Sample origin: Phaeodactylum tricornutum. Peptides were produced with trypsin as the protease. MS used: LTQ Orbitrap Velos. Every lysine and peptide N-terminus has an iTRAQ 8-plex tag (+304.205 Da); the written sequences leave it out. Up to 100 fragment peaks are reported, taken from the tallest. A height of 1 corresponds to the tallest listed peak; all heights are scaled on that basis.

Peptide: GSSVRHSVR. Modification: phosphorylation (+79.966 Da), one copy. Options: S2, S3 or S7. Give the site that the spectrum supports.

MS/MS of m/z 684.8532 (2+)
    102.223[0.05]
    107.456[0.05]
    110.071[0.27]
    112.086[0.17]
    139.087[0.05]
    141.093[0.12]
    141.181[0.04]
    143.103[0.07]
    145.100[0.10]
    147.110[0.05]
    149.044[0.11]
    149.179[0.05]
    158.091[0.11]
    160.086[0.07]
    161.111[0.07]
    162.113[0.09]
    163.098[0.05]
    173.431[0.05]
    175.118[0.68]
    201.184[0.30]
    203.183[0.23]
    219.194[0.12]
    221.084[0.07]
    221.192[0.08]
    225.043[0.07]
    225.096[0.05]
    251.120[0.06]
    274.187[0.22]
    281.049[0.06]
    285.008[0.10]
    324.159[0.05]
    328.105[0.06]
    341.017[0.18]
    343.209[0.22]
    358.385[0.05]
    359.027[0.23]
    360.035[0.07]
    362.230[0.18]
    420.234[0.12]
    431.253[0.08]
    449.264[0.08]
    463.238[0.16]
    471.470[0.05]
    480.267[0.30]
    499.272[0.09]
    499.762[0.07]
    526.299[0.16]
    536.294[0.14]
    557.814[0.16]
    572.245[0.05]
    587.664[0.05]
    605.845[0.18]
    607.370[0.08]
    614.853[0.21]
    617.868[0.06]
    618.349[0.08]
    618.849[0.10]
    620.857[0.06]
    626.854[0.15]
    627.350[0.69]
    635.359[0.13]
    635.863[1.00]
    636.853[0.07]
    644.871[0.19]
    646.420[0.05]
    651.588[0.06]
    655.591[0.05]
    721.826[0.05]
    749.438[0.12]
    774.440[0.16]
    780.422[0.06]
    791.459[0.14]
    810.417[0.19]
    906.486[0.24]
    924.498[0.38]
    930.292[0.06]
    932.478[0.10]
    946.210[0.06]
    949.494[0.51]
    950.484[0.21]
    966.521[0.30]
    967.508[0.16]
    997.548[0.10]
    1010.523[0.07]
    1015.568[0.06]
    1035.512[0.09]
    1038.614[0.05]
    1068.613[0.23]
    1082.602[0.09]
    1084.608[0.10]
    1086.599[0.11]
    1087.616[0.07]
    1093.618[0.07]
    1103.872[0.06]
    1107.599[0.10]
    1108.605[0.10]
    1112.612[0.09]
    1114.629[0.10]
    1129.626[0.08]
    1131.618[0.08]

The signal assigned to b3 at 536.294, b4 at 635.359 and b5 at 791.459 is compatible with S7 and not with S3. Modification at S7 explains b3 at 536.294, b4 at 635.359 and b5 at 791.459; modification at S2 does not. Site = S7; peptide = GSSVRHS[Phospho]VR.

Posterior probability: 0.99
Peak identities:
immonium H: 110.071
immonium R-NH3: 112.086
y1-NH3: 158.091
y1: 175.118
y2: 274.187
y3-H3PO4: 343.209
b1: 362.230
b2-H2O: 431.253
b2: 449.264
y4-H3PO4: 480.267
b7-H3PO4++: 499.272
b3: 536.294
a4: 607.370
b4: 635.359
parent-H3PO4++: 635.863
b5-NH3: 774.440
b5: 791.459
b7-H3PO4: 997.548